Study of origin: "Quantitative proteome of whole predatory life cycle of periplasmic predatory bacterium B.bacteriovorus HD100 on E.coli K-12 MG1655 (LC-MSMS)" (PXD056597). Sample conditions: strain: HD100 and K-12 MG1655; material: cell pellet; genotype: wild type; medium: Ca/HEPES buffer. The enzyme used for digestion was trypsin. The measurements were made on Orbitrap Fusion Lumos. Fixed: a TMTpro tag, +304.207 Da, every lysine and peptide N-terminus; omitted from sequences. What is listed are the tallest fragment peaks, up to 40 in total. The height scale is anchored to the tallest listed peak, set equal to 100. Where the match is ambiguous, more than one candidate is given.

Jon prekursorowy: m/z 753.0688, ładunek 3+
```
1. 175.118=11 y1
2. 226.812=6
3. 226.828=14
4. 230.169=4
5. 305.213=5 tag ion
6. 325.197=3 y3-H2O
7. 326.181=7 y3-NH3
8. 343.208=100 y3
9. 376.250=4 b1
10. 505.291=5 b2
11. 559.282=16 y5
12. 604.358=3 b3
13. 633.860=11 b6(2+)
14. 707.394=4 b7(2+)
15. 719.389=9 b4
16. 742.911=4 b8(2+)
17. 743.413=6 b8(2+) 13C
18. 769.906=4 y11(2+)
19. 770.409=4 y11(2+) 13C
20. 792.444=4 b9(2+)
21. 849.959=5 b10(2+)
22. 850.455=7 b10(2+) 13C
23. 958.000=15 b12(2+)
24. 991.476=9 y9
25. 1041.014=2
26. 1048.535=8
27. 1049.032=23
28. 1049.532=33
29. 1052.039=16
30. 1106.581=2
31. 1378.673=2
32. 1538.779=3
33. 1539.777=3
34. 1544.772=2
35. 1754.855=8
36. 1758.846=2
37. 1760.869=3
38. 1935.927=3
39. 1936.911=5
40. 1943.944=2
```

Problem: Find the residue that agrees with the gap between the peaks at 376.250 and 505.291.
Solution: Subtraction gives 129.041, which matches the residue mass of glutamate (E) (129.043).

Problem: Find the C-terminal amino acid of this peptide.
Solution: R = arginine.

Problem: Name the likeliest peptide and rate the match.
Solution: AEVDKDFAVDTDPAR
Conf.: 99%

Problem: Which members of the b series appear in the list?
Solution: b1, b2, b3, b4, b6, b7, b8, b9, b10 and b12.

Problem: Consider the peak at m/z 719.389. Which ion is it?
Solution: m/z 719.389 is identified as b4, representing the first 4 residues (AEVD), charge 1+.

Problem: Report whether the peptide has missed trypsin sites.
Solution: Missed cleavages: 1; C-terminal to K5.